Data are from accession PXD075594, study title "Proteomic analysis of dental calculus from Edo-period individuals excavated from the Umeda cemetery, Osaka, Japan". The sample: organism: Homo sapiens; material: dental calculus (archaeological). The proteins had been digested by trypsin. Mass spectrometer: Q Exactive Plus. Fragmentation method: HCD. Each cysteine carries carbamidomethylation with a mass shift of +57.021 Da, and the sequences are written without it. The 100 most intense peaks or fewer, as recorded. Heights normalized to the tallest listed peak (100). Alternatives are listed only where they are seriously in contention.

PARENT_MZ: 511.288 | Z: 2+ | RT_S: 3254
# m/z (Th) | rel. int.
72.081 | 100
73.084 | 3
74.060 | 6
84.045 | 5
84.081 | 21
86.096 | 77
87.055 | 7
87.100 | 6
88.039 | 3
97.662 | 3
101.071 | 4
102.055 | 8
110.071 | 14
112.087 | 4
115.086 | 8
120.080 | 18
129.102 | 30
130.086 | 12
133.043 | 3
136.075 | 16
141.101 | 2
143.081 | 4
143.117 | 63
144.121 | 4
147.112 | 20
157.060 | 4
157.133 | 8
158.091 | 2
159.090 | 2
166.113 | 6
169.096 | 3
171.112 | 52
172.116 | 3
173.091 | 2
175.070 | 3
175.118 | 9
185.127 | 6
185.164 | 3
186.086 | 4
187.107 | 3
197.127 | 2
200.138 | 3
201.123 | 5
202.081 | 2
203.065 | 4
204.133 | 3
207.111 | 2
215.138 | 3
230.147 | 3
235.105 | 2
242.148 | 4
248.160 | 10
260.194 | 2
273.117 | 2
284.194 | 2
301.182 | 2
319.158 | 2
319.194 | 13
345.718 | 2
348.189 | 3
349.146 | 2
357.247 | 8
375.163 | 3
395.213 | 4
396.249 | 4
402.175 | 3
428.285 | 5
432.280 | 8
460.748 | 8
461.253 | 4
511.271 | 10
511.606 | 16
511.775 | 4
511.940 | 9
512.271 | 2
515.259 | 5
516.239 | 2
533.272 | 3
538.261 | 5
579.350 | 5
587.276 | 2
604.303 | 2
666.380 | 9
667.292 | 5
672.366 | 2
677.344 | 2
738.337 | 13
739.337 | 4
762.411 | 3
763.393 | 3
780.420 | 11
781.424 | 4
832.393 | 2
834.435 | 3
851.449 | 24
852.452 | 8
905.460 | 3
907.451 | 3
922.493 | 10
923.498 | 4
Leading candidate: VAANSFLATK
ID confidence: 0.99
Other contenders: none found
Modified residues: none
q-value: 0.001
Neutral mass: 1020.561 Da
Stretches of unproven order: none
Explained peaks:
72.08  imm(V)
73.08  imm(V) iso1
74.06  imm(T)
84.08  imm(K-NH3)
86.10  imm(L/I)
87.06  imm(N)
87.10  imm(L/I) iso1
115.09  int. AA-CO
120.08  imm(F)
129.10  y1-H2O
130.09  y1-NH3
143.08  int. AA
143.12  a2
144.12  a2 iso1
147.11  y1
157.13  int. LA-CO
158.09  int. AN-CO
171.11  b2
172.12  b2 iso1
173.09  int. AT
185.13  int. LA
186.09  int. AN
202.08  int. NS
207.11  int. SF-CO
230.15  y2-H2O
235.11  int. SF
242.15  b3
248.16  y2
273.12  int. ANS
301.18  y3-H2O
319.19  y3
348.19  int. SFL
349.15  int. NSF
432.28  y4
579.35  y5
666.38  y6
762.41  y7-H2O
763.39  y7-NH3
780.42  y7
781.42  y7 iso1
834.44  y8-NH3
851.45  y8
852.45  y8 iso1
905.46  y9-NH3
922.49  y9
923.50  y9 iso1